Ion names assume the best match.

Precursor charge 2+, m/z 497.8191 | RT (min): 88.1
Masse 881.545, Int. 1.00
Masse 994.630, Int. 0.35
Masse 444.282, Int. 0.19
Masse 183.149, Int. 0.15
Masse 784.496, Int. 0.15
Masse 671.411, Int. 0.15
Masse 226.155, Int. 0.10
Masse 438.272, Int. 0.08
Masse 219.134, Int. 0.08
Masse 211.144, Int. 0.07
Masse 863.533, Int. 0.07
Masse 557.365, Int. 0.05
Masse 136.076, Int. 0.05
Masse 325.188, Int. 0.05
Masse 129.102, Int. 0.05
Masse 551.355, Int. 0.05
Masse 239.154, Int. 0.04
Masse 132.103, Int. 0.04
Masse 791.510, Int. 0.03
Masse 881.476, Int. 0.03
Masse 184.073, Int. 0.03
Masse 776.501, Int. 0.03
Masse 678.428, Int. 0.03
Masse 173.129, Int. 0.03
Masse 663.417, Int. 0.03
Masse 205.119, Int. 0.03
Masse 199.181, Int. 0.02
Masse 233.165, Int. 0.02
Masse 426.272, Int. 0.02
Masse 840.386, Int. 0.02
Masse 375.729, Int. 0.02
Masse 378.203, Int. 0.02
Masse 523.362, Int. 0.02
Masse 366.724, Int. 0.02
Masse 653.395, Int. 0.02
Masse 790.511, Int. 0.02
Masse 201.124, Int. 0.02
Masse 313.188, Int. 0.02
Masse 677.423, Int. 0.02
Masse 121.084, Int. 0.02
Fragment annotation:
m/z 132.103: y(1) +L
m/z 219.134: y(2) +S
m/z 444.282: y(4) +PK
m/z 557.365: y(5) +L
m/z 671.411: y(6) +N
m/z 784.496: y(7) +L
m/z 881.545: y(8) +P
m/z 211.144: b(2) +IP
m/z 438.272: b(4) +LN
m/z 551.355: b(5) +L
m/z 776.501: b(7) +PK
m/z 863.533: b(8) +S
m/z 201.124: y(2)-H2O
m/z 426.272: y(4)-H2O
m/z 653.395: y(6)-H2O
m/z 183.149: a(2)
m/z 523.362: a(5)
m/z 994.630: p
m/z 226.155: int PK
m/z 313.188: int PKS
m/z 325.188: int PLN
m/z 663.417: int PLNLPK
Likeliest peptide: IPLNLPKSL (99%)
PTMs: none; Bonds covered: 7 of 8; Protein match: Asporin (ASPN, Q9BXN1); Location: 165-173; Order not shown by the fragments: P6-K7

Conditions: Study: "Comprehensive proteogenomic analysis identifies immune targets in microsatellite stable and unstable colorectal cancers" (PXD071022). Taxon: Homo sapiens. Experimental condition: material: primary tumor tissue (colon); clinical group: colorectal adenocarcinoma; extract: HLA class I peptides (W6/32 immunoprecipitation). No protease digestion was performed before the peptides were measured. Which instrument? Orbitrap Ascend.